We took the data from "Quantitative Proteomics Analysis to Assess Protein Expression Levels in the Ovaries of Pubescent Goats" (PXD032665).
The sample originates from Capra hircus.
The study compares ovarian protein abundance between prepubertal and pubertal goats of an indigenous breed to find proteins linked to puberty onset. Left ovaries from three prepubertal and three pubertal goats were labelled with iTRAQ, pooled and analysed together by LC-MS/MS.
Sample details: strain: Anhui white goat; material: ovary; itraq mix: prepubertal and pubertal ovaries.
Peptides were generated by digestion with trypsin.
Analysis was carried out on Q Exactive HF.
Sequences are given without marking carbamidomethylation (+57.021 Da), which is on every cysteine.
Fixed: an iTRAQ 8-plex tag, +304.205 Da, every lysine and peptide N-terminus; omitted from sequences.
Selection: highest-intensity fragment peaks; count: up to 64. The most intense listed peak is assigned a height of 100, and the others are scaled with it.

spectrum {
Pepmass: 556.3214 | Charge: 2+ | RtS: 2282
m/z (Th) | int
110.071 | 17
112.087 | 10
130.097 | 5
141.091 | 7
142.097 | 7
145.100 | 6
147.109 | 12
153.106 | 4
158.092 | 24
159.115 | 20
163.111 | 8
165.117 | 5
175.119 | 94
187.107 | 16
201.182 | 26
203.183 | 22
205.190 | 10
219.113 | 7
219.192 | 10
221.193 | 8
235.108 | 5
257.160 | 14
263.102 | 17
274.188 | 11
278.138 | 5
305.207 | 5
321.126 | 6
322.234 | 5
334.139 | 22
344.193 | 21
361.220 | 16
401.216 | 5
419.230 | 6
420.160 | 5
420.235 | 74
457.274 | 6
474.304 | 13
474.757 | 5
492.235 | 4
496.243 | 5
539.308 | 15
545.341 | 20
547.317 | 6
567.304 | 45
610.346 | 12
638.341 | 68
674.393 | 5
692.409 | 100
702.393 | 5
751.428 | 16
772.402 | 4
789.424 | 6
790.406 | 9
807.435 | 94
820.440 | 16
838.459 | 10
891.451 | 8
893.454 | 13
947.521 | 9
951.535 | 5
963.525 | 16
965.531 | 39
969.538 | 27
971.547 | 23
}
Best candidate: DFAISVR
Match confidence: high, 99%
Modifications: only the fixed ones
Molecular formula: C43[13C]7H82N13[15N]O14
Theoretical neutral mass: 1110.6340 Da
Matched intensity: 53%
Cleavages seen: 6 of 6
Order not shown by the fragments: none
What each peak is:
- 175.12: y1
- 274.19: y2
- 361.22: y3
- 474.30: y4
- 545.34: y5
- 692.41: y6
- 420.24: b1
- 567.30: b2
- 638.34: b3
- 751.43: b4
- 838.46: b5
- 158.09: y1-NH3
- 257.16: y2-NH3
- 344.19: y3-NH3
- 457.27: y4-NH3
- 674.39: y6-H2O
- 539.31: a2
- 610.35: a3
- 547.32: p-H2O²⁺
- 187.11: internal SV
- 219.11: internal FA
- 419.23: internal FAIS
- 112.09: imm. R-NH3